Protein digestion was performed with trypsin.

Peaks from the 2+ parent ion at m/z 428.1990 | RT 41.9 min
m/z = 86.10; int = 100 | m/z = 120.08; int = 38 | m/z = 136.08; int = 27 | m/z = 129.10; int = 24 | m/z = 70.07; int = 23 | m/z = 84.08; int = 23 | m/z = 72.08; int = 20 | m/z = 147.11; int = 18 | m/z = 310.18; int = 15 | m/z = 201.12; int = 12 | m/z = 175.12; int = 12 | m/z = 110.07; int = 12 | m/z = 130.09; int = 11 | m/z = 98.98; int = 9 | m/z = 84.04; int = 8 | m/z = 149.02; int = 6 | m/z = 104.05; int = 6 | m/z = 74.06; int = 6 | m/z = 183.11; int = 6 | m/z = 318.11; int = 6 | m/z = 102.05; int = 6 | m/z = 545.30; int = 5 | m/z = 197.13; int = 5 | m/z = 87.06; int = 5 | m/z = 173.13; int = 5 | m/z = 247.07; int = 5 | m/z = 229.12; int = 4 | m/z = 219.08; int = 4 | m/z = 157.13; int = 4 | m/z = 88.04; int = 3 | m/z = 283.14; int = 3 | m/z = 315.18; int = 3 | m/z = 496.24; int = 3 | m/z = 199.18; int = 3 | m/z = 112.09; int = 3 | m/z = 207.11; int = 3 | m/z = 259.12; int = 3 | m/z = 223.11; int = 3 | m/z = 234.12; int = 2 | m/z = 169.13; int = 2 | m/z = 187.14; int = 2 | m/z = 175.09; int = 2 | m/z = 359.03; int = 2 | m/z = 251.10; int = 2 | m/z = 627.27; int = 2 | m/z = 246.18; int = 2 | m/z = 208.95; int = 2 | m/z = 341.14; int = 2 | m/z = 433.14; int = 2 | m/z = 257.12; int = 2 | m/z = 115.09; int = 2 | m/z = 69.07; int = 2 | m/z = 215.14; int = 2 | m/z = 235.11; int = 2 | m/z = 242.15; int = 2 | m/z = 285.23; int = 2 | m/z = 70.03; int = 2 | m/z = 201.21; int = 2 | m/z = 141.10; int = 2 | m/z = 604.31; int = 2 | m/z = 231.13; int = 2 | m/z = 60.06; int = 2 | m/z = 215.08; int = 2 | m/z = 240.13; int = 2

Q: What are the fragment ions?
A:
147.11,y1 +K
310.18,y2 +Y
496.24,y4 +AD
627.27,y5 +M
229.12,b2 +LD
129.10,y1-H2O
130.09,y1-NH3
201.12,a2
318.11,int(DMA)
433.14,int(DMAD)
84.08,imm K-NH3
86.10,imm L/I
88.04,imm D
104.05,imm M
136.08,imm Y

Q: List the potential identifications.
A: LDMADYK, probability 95%

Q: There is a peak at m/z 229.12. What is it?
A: The m/z 229.12 peak is b2, meaning the first 2 residues (LD), charge 1+.